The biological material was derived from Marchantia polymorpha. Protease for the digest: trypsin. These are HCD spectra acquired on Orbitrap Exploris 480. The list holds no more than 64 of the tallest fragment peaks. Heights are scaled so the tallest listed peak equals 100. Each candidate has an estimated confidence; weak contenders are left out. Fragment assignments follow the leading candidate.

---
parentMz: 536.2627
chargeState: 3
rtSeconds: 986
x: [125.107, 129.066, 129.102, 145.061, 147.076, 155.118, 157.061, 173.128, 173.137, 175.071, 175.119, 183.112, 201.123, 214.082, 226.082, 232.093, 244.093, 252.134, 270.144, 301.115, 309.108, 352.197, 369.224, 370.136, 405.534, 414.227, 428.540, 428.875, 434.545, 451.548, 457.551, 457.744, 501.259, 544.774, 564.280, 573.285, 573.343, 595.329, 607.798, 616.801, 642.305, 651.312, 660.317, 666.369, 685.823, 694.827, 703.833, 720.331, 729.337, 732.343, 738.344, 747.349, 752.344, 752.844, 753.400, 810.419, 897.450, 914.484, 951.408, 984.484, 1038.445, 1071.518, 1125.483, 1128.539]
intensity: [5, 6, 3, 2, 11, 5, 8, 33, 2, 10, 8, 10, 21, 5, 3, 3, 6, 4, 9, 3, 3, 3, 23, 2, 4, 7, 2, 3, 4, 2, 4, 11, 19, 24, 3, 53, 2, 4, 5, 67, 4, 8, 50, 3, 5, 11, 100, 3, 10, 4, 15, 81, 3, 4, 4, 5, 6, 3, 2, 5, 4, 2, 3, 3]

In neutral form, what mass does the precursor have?
Using (m/z − 1.00728) × 3, the mass is 1605.766 Da.

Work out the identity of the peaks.
175.119 y1+ +R; 369.224 y3+ +PP; 414.227 y8++; 914.484 y9+ +S; 457.744 y9++; 501.259 y10++ +S; 544.774 y11++ +S; 573.285 y12++ +G; 616.801 y13++ +S; 660.317 y14++ +S; 703.833 y15++ +S; 747.349 y16++ +S; 201.123 b2+ +LS; 352.197 y3-NH3+; 595.329 y5-NH3+; 666.369 y6-NH3+; 753.400 y7-NH3+; 810.419 y8-NH3+; 897.450 y9-NH3+; 984.484 y10-NH3+; 1071.518 y11-NH3+; 1128.539 y12-NH3+; 564.280 y12-H2O++; 607.798 y13-H2O++; 651.312 y14-H2O++; 694.827 y15-H2O++; 738.344 y16-H2O++; 183.112 b2-H2O+; 270.144 b3-H2O+; 173.128 a2+; 145.061 internal SG; 147.076 internal SS-CO; 157.061 internal SS-H2O; 175.071 internal SS; 214.082 internal SSG-H2O; 232.093 internal SSG

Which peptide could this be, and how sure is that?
{"LSSSSGSSSGSASRPPR": "99%"}

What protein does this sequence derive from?
Protein kinase domain-containing protein (AXG93_2912s1380, A0A176WFX3), residues 476 to 492.

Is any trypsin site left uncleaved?
No missed sites.